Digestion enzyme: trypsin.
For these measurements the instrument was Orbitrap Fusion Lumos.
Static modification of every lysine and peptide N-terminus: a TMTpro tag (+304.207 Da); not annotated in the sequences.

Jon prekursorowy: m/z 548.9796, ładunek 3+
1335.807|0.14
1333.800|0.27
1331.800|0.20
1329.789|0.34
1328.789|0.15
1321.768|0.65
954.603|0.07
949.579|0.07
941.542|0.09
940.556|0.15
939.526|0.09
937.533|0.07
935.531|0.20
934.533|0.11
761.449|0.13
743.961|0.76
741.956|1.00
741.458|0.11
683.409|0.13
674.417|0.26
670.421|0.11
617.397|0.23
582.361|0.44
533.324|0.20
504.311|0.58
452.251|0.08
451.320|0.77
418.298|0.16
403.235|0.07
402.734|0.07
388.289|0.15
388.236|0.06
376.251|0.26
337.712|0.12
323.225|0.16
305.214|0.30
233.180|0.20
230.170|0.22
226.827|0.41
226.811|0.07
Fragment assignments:
305.214 whole tag
376.251 b1
451.320 y1
504.311 b2
582.361 y2
617.397 b3
674.417 b4
683.409 y3
761.449 b5
Top candidate: AQLGSNSTMK
Confidence: high, 99%
Chemical formula: C57[13C]14H123N15[15N]4O22S
Monoisotopic mass: 1643.9162 Da
Precursor error: +0.5 ppm
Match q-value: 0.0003
Precursor neutral mass: 1643.917 Da